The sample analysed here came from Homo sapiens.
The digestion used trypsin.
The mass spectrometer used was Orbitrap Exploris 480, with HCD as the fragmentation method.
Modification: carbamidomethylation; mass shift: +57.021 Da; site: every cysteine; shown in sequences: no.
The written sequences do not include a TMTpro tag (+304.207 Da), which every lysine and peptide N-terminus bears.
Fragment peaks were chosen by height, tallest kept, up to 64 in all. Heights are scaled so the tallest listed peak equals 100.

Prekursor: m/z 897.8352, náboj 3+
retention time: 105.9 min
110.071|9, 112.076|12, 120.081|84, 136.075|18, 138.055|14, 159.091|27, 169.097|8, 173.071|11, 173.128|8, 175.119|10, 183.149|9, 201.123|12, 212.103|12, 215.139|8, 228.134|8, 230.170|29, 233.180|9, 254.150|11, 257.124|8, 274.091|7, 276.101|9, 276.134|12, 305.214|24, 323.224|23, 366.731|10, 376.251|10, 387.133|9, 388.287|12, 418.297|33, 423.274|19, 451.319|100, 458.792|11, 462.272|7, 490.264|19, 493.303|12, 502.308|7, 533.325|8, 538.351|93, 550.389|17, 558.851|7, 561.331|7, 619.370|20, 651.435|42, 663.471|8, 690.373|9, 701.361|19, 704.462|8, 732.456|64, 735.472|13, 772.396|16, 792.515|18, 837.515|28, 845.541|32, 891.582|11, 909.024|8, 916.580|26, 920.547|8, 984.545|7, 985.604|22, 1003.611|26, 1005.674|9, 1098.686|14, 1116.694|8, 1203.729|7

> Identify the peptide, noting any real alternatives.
{"IGGSILASLSTFQQM[+15.9949]WISK": "98%"}

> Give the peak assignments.
451.319 is y1 | 538.351 is y2 | 120.081 is imm. F | 732.456 is b5 | 651.435 is y3 | 418.297 is b1 | 845.541 is b6 | 837.515 is y4 | 159.091 is imm. W | 916.580 is b7 | 1003.611 is b8 | 305.214 is tag ion | 985.604 is b8-H2O | 619.370 is b4 | 1098.686 is b9-H2O | 276.134 is FQ internal | 201.123 is SI internal | 276.101 is QM[+15.9949] internal | 920.547 is y5-CH4SO | 173.128 is SI-CO internal | 1116.694 is b9 | 704.462 is a5 | 257.124 is QQ internal | 984.545 is y5 | 1203.729 is b10